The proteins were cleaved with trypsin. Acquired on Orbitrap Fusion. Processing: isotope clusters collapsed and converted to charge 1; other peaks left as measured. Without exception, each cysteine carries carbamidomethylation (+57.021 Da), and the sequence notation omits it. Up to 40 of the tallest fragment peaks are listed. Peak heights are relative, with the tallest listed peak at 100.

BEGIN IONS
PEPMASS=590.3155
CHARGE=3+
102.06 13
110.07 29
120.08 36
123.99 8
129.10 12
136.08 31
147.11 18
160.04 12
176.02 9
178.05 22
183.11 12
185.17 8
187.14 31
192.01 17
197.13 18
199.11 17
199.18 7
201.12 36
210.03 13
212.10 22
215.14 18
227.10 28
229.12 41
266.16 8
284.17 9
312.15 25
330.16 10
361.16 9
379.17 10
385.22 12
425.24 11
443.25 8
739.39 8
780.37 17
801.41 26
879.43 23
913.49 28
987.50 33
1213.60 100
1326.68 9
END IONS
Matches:
1. LDITLPESVDTSITHK (95%)
Modified residues: none
Share of listed intensity explained: 64%
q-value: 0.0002
Precursor neutral mass: 1767.925 Da
Residues whose order the peaks leave open: L1-D2, I3-T4, P6-E7, S8-V9, D10-I13
Labelled peaks: y11 1213.60, b2 229.12, a2 201.12, y9 987.50, internal IT-CO 187.14, Imm-H 110.07, internal PE 227.10, y7 801.41, internal DIT-H2O 312.15, y1 147.11, internal IT-H2O 197.13, internal IT 215.14, internal PE-CO 199.11, Imm-E 102.06, y3 385.22, y1-H2O 129.10, b4-H2O 425.24, internal DIT 330.16, y12 1326.68, y2 284.17, y2-H2O 266.16, b4 443.25